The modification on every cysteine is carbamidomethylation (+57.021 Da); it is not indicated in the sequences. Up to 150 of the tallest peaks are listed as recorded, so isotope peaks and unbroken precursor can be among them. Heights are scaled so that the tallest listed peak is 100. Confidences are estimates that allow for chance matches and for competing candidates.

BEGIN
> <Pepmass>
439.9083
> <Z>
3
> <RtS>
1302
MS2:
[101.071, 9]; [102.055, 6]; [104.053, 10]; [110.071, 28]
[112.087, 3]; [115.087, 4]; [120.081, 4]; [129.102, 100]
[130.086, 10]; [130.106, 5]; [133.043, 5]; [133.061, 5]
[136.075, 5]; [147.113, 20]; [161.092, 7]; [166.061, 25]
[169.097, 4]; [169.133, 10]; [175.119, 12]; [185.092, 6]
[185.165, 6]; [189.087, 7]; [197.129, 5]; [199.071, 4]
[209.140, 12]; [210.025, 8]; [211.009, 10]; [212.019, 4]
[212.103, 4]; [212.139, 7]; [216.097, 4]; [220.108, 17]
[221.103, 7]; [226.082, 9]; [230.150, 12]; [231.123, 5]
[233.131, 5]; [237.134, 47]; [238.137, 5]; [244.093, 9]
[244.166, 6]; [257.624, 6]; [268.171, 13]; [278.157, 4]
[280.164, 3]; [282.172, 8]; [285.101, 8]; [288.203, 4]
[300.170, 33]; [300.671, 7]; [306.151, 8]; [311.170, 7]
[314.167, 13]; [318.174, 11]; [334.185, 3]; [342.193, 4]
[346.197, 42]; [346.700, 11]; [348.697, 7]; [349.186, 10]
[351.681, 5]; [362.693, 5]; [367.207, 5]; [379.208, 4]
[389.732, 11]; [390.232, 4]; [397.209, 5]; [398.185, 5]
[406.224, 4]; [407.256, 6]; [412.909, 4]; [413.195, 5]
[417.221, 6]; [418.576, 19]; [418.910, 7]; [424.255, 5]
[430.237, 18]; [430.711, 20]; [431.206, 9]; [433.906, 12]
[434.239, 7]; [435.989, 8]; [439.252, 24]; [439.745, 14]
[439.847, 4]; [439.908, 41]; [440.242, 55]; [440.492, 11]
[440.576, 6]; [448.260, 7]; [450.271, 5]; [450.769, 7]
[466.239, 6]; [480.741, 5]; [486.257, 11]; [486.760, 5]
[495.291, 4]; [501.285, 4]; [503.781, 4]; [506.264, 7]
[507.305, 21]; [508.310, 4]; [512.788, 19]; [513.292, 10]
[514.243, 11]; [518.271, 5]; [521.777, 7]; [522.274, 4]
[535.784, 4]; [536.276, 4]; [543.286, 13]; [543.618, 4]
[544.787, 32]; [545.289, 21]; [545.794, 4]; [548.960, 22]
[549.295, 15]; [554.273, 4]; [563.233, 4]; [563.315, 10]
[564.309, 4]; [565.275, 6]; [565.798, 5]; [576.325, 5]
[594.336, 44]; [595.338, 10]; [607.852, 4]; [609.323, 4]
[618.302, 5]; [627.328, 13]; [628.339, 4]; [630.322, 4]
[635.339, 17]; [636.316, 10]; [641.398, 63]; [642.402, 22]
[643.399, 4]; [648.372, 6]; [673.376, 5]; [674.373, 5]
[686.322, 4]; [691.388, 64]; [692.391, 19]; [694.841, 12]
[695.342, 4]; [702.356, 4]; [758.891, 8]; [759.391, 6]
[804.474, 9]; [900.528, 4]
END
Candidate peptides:
1) TKHM(ox)LPSGFRK 99%
Molecular formula: C58H96N18O15S | Monoisotopic mass: 1316.7023 Da | Mass error: +0.6 ppm | Bond coverage: 8 of 10 | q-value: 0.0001 | Precursor neutral mass: 1316.703 Da
Ions assigned:
104.05: imm. M
110.07: imm. H
112.09: imm. R-NH3
120.08: imm. F
129.10: y1-H2O
130.09: y1-NH3
130.11: y1-H2O isotope
147.11: y1
212.14: b2-H2O
230.15: b2
257.62: b4++
314.17: b5++
346.20: y6++
346.70: y6++ isotope
362.69: b6++
367.21: b3
398.19: int(HM(ox)L)
406.22: y10+++
413.20: int(KHM(ox))
418.58: precursor-CH4SO+++
418.91: precursor-CH4SO+++ isotope
433.91: precursor-H2O+++
434.24: precursor-H2O+++ isotope
439.91: precursor+++
440.24: precursor+++ isotope
440.58: precursor+++ 2nd isotope
507.31: y4
508.31: y4 isotope
512.79: y9-CH4SO++
513.29: y9-CH4SO++ isotope
514.24: b4
535.78: y9-H2O++
536.28: y9-NH3++
544.79: y9++
545.29: y9++ isotope
545.79: y9++ 2nd isotope
576.33: y5-H2O
594.34: y5
595.34: y5 isotope
609.32: b5-H2O
627.33: b5
673.38: y6-H2O
691.39: y6
692.39: y6 isotope
804.47: y7

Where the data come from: The sample under study is from Homo sapiens. Experimental condition: strain: HEK-293T; material: cells. Protease used: trypsin. Setup: Q Exactive, HCD.